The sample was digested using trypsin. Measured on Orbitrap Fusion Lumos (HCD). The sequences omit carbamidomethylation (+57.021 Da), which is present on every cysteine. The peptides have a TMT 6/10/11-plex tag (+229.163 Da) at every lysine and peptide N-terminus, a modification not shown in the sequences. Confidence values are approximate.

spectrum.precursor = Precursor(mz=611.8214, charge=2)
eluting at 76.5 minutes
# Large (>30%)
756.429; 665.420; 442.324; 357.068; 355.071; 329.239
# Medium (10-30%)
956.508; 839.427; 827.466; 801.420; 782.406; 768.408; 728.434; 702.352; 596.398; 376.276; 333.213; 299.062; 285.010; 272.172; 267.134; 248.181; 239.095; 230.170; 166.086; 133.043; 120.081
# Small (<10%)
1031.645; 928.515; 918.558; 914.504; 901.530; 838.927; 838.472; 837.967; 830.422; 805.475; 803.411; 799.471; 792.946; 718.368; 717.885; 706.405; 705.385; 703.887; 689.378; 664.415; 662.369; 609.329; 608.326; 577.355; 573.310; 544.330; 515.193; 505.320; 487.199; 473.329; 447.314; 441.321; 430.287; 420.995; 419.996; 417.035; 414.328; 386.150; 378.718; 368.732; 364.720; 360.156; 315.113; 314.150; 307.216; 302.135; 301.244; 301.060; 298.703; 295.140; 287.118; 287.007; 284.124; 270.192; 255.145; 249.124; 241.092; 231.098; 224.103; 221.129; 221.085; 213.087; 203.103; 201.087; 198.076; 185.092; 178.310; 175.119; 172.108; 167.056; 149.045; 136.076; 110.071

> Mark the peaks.
120.081: immonium F, 133.043: immonium C(cam), 166.086: y1, 230.170: cleaved tag, 249.124: y2-H2O, 267.134: y2, 284.124: internal AET-H2O, 301.244: a1, 302.135: internal AET, 315.113: internal PGC, 329.239: b1, 386.150: internal PGCA, 414.328: a2, 442.324: b2, 515.193: internal PGCAE, 596.398: b4, 728.434: a5, 756.429: b5, 799.471: a6, 827.466: b6, 928.515: a7, 956.508: b7

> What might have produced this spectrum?
#1 VIPGCAETF: 99%